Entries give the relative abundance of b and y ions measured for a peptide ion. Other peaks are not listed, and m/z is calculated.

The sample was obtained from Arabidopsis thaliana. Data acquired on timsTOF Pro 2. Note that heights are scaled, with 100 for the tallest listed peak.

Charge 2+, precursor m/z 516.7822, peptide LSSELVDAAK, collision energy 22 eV
404.214   45 y4
503.282   100 y5
616.366   57 y6
745.409   97 y7
815.415   23 b8
832.441   89 y8
919.473   88 y9

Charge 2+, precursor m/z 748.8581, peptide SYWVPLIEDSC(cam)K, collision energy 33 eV
251.103   74 b2
437.182   100 b3
509.202   29 y4
536.250   71 b4
638.245   70 y5
746.387   31 b6
751.329   69 y6
859.471   23 b7
864.413   27 y7
961.466   95 y8
1060.534   77 y9

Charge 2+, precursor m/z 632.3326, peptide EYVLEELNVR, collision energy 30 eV
293.113   71 b2
388.230   72 y3
392.182   79 b3
501.314   99 y4
630.357   94 y5
759.400   98 y6
872.484   100 y7
971.552   95 y8

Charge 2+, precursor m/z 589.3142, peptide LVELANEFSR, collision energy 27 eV
342.202   86 b3
538.262   45 y4
652.305   73 y5
723.342   100 y6
836.426   79 y7
965.469   73 y8
1064.537   46 y9